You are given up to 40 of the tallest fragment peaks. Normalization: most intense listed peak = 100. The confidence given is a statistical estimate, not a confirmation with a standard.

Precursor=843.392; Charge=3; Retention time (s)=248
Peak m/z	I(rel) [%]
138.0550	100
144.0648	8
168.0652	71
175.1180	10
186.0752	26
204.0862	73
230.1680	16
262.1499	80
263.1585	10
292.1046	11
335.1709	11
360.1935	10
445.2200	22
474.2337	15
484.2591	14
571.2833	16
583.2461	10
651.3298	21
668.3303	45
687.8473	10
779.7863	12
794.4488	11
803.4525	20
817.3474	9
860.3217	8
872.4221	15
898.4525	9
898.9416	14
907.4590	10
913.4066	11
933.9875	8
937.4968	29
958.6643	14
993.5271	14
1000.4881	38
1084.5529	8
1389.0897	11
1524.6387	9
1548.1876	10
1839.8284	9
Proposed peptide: no reliable match
Precursor neutral mass: 2527.154 Da

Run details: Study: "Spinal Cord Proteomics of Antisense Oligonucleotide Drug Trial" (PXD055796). Source species: Homo sapiens. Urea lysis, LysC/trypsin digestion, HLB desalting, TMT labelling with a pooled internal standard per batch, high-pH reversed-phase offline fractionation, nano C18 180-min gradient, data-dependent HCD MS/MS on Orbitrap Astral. Experimental condition: run type: fraction series; material: spinal cord tissue; extract: high-pH reversed-phase peptide fraction; fraction: 56. Digestion of the proteins employed trypsin. Acquisition details: instrument Orbitrap Astral, fragmentation HCD.